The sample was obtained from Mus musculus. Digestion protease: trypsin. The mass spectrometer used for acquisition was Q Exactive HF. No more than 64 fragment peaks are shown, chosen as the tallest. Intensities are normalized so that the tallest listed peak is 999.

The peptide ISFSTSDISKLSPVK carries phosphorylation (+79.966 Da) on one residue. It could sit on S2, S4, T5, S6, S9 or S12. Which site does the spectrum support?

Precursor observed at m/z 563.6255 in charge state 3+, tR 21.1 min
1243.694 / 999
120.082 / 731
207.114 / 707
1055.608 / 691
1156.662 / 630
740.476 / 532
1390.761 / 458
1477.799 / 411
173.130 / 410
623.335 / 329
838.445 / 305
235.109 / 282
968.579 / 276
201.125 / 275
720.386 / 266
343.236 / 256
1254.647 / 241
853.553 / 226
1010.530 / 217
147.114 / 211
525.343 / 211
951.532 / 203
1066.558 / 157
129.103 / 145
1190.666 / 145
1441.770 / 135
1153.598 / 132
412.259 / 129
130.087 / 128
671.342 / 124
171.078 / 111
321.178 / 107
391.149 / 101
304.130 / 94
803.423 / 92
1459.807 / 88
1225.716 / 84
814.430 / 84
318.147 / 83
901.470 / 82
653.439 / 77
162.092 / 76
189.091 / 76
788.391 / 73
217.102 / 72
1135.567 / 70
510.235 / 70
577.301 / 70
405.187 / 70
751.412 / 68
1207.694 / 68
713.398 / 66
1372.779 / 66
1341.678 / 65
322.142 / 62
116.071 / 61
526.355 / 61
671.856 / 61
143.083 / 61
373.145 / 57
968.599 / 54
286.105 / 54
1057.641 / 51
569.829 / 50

The site is S12, that is, ISFSTSDISKLS[Phospho]PVK. Judged by y(4) at 510.235 and y(6) at 751.412, the fit is to S12 and not to S9. Fits S12, not S6: y(7) at 838.445, y(8) at 951.532 and b(10) at 1066.558. The observation of y(7) at 838.445, y(8) at 951.532 and b(10) at 1066.558 is consistent with S12 and inconsistent with T5.

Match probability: 99%
Annotated peaks: 120.082 (immonium F); 129.103 (y(1)-H2O); 130.087 (y(1)-NH3); 147.114 (y(1)); 173.130 (a(2)); 201.125 (b(2)); 207.114 (int. SF-CO); 235.109 (int. SF); 304.130 (int. SFS-H2O); 322.142 (int. SFS); 343.236 (y(3)); 391.149 (int. STSD); 412.259 (y(4)-H3PO4); 510.235 (y(4)); 525.343 (y(5)-H3PO4); 577.301 (y(10)++); 653.439 (y(6)-H3PO4); 671.342 (y(12)++); 740.476 (y(7)-H3PO4); 751.412 (y(6)); 788.391 (y(14)++); 838.445 (y(7)); 853.553 (y(8)-H3PO4); 951.532 (y(8)); 968.579 (y(9)-H3PO4); 1055.608 (y(10)-H3PO4); 1066.558 (b(10)); 1153.598 (y(10)); 1156.662 (y(11)-H3PO4); 1243.694 (y(12)-H3PO4); 1254.647 (y(11)); 1341.678 (y(12)); 1390.761 (y(13)-H3PO4); 1477.799 (y(14)-H3PO4)